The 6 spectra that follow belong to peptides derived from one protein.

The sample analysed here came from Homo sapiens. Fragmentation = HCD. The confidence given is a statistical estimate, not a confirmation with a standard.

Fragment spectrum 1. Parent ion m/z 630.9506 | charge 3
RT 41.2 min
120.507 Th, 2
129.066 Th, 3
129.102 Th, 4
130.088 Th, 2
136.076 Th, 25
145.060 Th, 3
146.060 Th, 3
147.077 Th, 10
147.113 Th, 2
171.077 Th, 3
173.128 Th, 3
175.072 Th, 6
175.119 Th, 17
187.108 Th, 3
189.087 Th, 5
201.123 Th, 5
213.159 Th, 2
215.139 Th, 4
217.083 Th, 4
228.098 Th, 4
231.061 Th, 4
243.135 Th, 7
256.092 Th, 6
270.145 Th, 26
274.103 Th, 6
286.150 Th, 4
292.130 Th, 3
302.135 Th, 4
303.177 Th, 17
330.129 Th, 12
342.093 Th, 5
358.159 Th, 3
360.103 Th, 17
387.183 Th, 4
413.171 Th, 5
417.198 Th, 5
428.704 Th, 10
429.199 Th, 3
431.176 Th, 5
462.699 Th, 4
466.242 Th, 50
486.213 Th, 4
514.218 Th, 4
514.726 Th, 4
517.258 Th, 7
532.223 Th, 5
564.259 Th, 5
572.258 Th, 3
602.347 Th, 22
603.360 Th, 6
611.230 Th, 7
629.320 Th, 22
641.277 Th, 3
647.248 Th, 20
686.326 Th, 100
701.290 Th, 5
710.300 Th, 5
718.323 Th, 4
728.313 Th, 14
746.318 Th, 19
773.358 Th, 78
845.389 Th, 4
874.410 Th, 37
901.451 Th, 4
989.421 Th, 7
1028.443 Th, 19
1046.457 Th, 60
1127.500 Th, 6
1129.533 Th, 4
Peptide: SSLEDDVVGDTSGYYQR, probability 99%
Explained peaks:
136.076	Y immonium
145.060	internal SG
147.077	a2
171.077	internal TS-H2O
173.128	internal SL-CO
175.072	b2
175.119	y1
189.087	internal TS
201.123	internal SL
215.139	internal LE-CO
217.083	internal DT
231.061	internal DD
243.135	internal LE
256.092	internal GDT-H2O
270.145	b3-H2O
274.103	internal GDT
286.150	y2-NH3
292.130	internal YQ
303.177	y2
330.129	internal DDV
342.093	internal EDD-H2O
358.159	internal LED
360.103	internal EDD
387.183	y6^2+
417.198	b4
428.704	y7-H2O^2+
429.199	internal DDVV
466.242	y3
486.213	y8-H2O^2+
514.218	b5-H2O
514.726	y9-H2O^2+
532.223	b5
564.259	y10-H2O^2+
647.248	b6
686.326	y5
718.323	a7
728.313	b7-H2O
746.318	b7
773.358	y6
845.389	b8
874.410	y7
1028.443	y9-H2O
1046.457	y9
1127.500	y10-H2O

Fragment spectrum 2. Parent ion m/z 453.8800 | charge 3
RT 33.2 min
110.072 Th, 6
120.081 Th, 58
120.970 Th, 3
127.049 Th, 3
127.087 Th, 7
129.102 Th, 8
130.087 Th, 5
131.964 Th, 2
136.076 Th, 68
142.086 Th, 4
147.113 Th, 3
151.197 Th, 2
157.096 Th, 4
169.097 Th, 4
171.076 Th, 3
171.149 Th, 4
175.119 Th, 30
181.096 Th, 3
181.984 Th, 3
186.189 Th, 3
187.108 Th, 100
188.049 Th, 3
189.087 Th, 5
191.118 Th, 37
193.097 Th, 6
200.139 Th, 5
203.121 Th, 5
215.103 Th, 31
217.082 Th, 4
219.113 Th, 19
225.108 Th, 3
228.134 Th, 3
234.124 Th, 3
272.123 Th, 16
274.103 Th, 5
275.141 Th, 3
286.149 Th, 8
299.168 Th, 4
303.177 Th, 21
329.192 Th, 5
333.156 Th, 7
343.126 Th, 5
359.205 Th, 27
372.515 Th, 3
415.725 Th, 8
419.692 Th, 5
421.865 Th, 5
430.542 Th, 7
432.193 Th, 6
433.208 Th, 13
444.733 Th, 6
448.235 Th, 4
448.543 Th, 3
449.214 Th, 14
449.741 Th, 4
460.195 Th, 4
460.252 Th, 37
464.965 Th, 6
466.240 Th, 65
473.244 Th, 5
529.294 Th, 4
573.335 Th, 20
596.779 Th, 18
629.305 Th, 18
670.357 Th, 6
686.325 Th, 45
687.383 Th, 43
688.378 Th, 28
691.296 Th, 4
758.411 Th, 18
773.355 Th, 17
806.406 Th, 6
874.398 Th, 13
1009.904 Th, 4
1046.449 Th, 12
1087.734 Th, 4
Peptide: DVVGDTSGYYQR, probability 90%
Explained peaks:
129.102	internal VG-CO
136.076	Y immonium
157.096	internal VG
171.076	internal TS-H2O
175.119	y1
187.108	a2
189.087	internal TS
215.103	b2
217.082	internal DT
225.108	y3-NH3^2+
272.123	internal VGD
274.103	internal GDT
286.149	y2-NH3
303.177	y2
449.214	y3-NH3
466.240	y3
629.305	y4
686.325	y5
773.355	y6
874.398	y7
1046.449	y9

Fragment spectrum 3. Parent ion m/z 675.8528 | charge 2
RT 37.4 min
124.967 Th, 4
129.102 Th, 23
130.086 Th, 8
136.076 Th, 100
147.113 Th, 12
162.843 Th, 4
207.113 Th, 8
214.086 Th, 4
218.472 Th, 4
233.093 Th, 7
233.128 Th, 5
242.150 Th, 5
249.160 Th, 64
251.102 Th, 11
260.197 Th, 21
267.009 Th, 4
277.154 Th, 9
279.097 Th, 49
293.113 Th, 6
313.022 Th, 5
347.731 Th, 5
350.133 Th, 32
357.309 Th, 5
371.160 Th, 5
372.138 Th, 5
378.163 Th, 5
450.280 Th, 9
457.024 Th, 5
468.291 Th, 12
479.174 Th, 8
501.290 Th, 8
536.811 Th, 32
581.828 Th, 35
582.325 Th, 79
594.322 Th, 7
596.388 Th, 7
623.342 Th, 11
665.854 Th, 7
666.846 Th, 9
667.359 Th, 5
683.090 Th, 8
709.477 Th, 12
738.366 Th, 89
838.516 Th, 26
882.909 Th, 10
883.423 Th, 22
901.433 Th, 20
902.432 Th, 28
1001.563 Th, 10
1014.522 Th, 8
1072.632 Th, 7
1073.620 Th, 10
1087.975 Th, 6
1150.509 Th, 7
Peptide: YDAYELKHALK, probability 90%
Explained peaks:
129.102	y1-H2O
130.086	y1-NH3
136.076	Y immonium
147.113	y1
251.102	a2
260.197	y2
279.097	b2
293.113	internal YE
350.133	b3
450.280	y4-H2O
468.291	y4
479.174	internal DAYE
501.290	y8^2+
536.811	y9^2+
594.322	y10^2+
596.388	y5
666.846	precursor-H2O^2+
709.477	y6
838.516	y7
883.423	b7
1001.563	y8
1072.632	y9

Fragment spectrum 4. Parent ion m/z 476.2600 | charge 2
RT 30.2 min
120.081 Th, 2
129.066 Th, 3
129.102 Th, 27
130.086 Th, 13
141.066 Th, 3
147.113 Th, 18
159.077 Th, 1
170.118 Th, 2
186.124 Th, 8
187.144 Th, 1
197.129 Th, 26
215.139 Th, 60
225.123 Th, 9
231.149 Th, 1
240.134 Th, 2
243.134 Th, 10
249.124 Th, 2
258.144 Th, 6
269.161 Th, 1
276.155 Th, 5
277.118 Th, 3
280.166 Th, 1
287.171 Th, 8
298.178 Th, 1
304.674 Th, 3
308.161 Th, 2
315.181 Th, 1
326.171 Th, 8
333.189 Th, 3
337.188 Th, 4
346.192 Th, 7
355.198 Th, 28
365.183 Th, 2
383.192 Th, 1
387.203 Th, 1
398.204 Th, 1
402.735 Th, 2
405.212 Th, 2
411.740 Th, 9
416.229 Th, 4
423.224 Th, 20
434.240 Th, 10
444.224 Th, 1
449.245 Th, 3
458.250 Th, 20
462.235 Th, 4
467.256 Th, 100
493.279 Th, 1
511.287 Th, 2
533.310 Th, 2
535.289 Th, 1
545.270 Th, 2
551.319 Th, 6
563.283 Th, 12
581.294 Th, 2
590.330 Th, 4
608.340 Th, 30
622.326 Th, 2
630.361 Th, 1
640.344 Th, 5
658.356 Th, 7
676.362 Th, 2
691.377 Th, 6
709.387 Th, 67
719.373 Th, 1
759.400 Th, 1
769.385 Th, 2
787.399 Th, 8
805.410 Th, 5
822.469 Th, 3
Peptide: ELTGKFEK, probability 99%
Explained peaks:
120.081	F immonium
129.102	y1-H2O
130.086	y1-NH3
141.066	internal TG-H2O
147.113	y1
159.077	internal TG
186.124	internal GK
215.139	a2
225.123	b2-H2O
243.134	b2
249.124	internal FE-CO
258.144	y2-H2O
269.161	internal TGK-H2O
276.155	y2
277.118	internal FE
287.171	internal TGK
304.674	y5^2+
326.171	b3-H2O
346.192	y6-H2O^2+
355.198	y6^2+
383.192	b4-H2O
402.735	y7-H2O^2+
405.212	y3-H2O
411.740	y7^2+
423.224	y3
434.240	internal TGKF
462.235	internal GKFE
467.256	precursor-H2O^2+
511.287	b5-H2O
533.310	y4-H2O
551.319	y4
590.330	y5-H2O
608.340	y5
658.356	b6-H2O
676.362	b6
691.377	y6-H2O
709.387	y6
787.399	b7-H2O
805.410	b7
822.469	y7

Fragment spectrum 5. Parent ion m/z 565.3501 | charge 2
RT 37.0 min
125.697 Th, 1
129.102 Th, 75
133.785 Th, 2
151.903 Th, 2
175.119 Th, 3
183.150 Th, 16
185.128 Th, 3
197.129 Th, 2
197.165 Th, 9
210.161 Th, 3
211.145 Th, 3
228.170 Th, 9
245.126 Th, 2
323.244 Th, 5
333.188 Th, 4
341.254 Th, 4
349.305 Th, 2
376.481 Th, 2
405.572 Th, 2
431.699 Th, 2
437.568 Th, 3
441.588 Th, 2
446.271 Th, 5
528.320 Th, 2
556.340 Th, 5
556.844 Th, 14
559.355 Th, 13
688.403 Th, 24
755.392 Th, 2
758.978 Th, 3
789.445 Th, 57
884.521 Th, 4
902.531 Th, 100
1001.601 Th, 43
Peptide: KVLTEIIASR, probability 99%
Explained peaks:
175.119	y1
185.128	internal IA
210.161	b2-H2O
211.145	b2-NH3
228.170	b2
245.126	y2-NH3
323.244	b3-H2O
333.188	y3
341.254	b3
446.271	y4
556.340	precursor-H2O^2+
556.844	precursor-NH3^2+
559.355	y5
688.403	y6
789.445	y7
884.521	y8-H2O
902.531	y8
1001.601	y9

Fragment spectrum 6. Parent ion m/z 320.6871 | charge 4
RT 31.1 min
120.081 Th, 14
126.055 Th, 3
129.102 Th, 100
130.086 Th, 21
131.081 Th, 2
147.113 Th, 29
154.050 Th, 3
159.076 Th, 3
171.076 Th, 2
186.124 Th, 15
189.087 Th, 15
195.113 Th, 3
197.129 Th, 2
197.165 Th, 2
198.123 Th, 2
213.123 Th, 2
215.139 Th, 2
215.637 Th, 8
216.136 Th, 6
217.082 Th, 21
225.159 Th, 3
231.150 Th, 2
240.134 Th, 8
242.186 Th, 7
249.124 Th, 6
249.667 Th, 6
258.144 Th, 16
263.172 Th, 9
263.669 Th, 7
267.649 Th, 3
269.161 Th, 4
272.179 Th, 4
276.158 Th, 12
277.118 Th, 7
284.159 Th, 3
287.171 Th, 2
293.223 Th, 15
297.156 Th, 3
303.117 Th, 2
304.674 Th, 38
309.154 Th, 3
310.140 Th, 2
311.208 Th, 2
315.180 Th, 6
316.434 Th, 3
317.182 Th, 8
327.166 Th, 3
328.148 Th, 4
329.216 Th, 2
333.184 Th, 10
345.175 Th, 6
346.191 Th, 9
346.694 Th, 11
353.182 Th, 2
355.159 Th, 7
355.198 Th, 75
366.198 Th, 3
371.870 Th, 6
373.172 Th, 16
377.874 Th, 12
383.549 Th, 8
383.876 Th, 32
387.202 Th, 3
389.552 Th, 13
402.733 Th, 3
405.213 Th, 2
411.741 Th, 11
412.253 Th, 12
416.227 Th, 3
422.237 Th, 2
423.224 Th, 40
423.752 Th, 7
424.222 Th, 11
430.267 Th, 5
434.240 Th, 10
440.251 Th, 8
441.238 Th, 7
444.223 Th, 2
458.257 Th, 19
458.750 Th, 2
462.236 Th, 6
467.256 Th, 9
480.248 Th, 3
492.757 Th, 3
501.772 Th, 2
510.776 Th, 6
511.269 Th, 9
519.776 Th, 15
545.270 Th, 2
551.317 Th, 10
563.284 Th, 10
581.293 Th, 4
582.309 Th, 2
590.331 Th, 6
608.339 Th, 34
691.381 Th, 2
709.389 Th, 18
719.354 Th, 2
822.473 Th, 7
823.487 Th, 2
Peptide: LKSELTGKFEK, probability 99%
Explained peaks:
120.081	F immonium
129.102	y1-H2O
130.086	y1-NH3
131.081	internal TG-CO
147.113	y1
159.076	internal TG
186.124	internal GK
189.087	internal SE-CO
197.129	internal LT-H2O
198.123	internal KS-H2O
215.139	internal LT
216.136	internal KS
217.082	internal SE
225.159	b2-NH3
242.186	b2
249.124	internal FE-CO
258.144	y2-H2O
267.649	y4-NH3^2+
269.161	internal TGK-H2O
276.158	y2
277.118	internal FE
287.171	internal TGK
304.674	y5^2+
311.208	b3-H2O
316.434	precursor-NH3^4+
327.166	internal KSE-H2O
329.216	b3
345.175	internal KSE
346.191	y6-H2O^2+
355.198	y6^2+
389.552	y10^3+
402.733	y7-H2O^2+
405.213	y3-H2O
411.741	y7^2+
423.224	y3
430.267	a4
434.240	internal TGKF
440.251	b4-H2O
441.238	b4-NH3
458.257	b4
462.236	internal GKFE
467.256	y8-H2O^2+
510.776	y9-H2O^2+
519.776	y9^2+
551.317	y4
590.331	y5-H2O
608.339	y5
691.381	y6-H2O
709.389	y6
822.473	y7

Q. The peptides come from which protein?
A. Annexin A5 (ANXA5, P08758).

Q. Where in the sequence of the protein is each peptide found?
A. LKSELTGKFEK (69-79), ELTGKFEK (72-79), YDAYELKHALK (91-101), KVLTEIIASR (108-117), SSLEDDVVGDTSGYYQR (135-151), DVVGDTSGYYQR (140-151).

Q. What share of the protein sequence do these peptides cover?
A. Together they cover 49 out of 320 residues (15%).